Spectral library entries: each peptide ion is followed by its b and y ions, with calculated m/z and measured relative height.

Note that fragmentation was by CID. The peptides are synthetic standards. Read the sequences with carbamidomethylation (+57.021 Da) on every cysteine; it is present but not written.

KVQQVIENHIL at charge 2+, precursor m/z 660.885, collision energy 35
356.229: 20 = b3
382.245: 20 = y3
496.288: 40 = y4
538.796: 999 = b9 2+
547.304: 10 = y9 2+
583.356: 50 = b5
595.338: 529 = b10 2+
625.330: 60 = y5
696.440: 80 = b6
738.414: 80 = y6
825.483: 70 = b7
837.483: 30 = y7
939.526: 120 = b8
965.541: 20 = y8
1076.585: 110 = b9
1093.600: 30 = y9
1192.668: 30 = y10

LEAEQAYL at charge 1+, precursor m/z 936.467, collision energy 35
314.171: 40 = b3
443.214: 20 = b4
494.261: 50 = y4
571.272: 110 = b5
623.304: 10 = y5
642.309: 430 = b6
694.341: 80 = y6
805.373: 999 = b7
823.383: 10 = y7

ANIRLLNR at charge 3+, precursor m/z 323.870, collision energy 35
186.087: 130 = b2
201.627: 20 = y3 2+
228.140: 30 = b4 2+
258.169: 30 = y4 2+
284.682: 20 = b5 2+
289.162: 280 = y2
299.171: 40 = b3
336.219: 220 = y5 2+
341.224: 20 = b6 2+
392.761: 999 = y6 2+
398.245: 30 = b7 2+
402.246: 90 = y3
449.783: 270 = y7 2+
455.272: 80 = b4
515.330: 30 = y4

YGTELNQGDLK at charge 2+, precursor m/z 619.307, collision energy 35
221.092: 80 = b2
260.197: 450 = y2
322.140: 120 = b3
375.224: 60 = y3
432.245: 270 = y4
451.182: 120 = b4
458.740: 10 = y8 2+
509.264: 340 = y9 2+
537.775: 50 = y10 2+
560.304: 200 = y5
564.266: 130 = b5
674.347: 999 = y6
678.309: 40 = b6
787.431: 859 = y7
806.368: 60 = b7
863.389: 20 = b8
916.473: 400 = y8
978.416: 450 = b9
1017.521: 160 = y9
1074.543: 200 = y10
1091.500: 90 = b10

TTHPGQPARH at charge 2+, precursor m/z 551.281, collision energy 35
340.162: 244 = b3
360.177: 32 = b7 2+
381.704: 255 = y7 2+
437.214: 21 = b4
450.233: 351 = y8 2+
473.746: 308 = b9 2+
480.268: 202 = y4
494.236: 42 = b5
500.757: 21 = y9 2+
608.326: 11 = y5
622.294: 106 = b6
665.348: 128 = y6
762.401: 999 = y7
790.384: 42 = b8
899.459: 32 = y8
946.485: 42 = b9

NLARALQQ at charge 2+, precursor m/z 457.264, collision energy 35
147.076: 250 = y1
228.134: 390 = b2
275.135: 230 = y2
299.171: 130 = b3
343.701: 80 = y6 2+
384.230: 110 = b7 2+
388.219: 50 = y3
400.243: 609 = y7 2+
526.310: 70 = b5
615.357: 240 = y5
639.394: 549 = b6
686.394: 999 = y6
767.452: 819 = b7
799.478: 30 = y7

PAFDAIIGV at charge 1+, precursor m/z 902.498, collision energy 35
288.192: 10 = y3
316.166: 40 = b3
401.276: 10 = y4
431.193: 230 = b4
502.230: 180 = b5
587.340: 120 = y6
615.314: 869 = b6
728.398: 999 = b7
734.408: 10 = y7
785.419: 480 = b8